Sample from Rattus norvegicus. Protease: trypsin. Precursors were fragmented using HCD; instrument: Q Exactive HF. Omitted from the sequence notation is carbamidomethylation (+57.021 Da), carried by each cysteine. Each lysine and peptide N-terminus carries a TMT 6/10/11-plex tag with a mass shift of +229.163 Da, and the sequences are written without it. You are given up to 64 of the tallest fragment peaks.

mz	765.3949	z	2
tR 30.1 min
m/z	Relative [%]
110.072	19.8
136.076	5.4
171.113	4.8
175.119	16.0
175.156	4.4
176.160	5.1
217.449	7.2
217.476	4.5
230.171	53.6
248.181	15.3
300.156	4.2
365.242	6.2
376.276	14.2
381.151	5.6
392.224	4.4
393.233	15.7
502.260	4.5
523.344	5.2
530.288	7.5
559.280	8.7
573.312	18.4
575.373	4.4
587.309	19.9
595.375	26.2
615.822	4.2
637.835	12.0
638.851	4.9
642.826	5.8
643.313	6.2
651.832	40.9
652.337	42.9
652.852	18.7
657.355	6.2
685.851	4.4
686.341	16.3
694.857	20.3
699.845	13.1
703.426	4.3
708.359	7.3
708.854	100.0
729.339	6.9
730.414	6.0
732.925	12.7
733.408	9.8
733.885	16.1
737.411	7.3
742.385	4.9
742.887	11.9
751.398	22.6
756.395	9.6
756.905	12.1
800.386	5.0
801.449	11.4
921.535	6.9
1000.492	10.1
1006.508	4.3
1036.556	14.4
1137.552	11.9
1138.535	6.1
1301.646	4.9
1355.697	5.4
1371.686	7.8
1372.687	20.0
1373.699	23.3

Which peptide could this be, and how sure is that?
YHSLAPMYYR
Estimated probability: 99%

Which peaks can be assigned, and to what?
* 110.072 = immonium H
* 136.076 = immonium Y
* 175.119 = y1
* 230.171 = intact tag
* 365.242 = a1
* 392.224 = b5-H2O++
* 393.233 = b1
* 530.288 = b2
* 729.339 = y5
* 730.414 = b4
* 756.395 = precursor-H2O++
* 800.386 = y6
* 801.449 = b5
* 1000.492 = y8
* 1137.552 = y9

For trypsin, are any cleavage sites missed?
Zero missed sites.

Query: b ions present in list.
b1, b2, b4 and b5.